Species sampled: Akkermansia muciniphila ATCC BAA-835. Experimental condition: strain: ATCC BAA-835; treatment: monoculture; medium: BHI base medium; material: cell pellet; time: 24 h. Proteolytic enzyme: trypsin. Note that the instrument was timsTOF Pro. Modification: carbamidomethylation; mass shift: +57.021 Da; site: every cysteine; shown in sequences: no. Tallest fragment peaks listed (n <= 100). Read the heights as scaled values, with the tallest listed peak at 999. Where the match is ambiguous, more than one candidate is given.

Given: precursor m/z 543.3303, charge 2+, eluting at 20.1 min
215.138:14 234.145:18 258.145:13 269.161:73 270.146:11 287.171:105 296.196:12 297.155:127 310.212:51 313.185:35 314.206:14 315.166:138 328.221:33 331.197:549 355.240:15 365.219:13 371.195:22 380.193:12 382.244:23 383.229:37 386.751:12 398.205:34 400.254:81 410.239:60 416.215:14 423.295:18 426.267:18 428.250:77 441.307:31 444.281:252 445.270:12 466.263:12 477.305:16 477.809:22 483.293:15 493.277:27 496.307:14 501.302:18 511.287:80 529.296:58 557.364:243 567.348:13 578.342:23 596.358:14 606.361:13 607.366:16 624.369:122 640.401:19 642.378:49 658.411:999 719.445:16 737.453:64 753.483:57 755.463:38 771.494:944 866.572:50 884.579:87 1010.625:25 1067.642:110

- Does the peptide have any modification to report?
  No, none.

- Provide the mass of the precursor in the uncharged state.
  It is 1084.646 Da, since (m/z − 1.00728) × 2 gives that value.

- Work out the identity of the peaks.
  internal LT = 215.138; y2 = 234.145; internal GSI = 258.145; a4 = 287.171; internal SIL-H2O = 296.196; b4-H2O = 297.155; internal ILT-H2O = 310.212; y3-H2O = 313.185; internal SIL = 314.206; b4 = 315.166; internal ILT = 328.221; y3 = 331.197; a5 = 400.254; b5-H2O = 410.239; y4-H2O = 426.267; b5 = 428.250; internal ILTI = 441.307; y4 = 444.281; y9-H2O++ = 477.305; a6 = 501.302; b6-H2O = 511.287; b6 = 529.296; y5 = 557.364; b7-H2O = 624.369; y6-H2O = 640.401; b7 = 642.378; y6 = 658.411; b8-H2O = 737.453; y7-H2O = 753.483; b8 = 755.463; y7 = 771.494; y8-H2O = 866.572; y8 = 884.579; y10-H2O = 1010.625

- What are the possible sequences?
  GGSILTILPSK
ID confidence: 99%

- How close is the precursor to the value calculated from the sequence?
  Calc. m/z 543.3319, error -2.9 ppm.

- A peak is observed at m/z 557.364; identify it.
  Assignment for m/z 557.364: y5, i.e. the last 5 residues (ILPSK), charge 1+.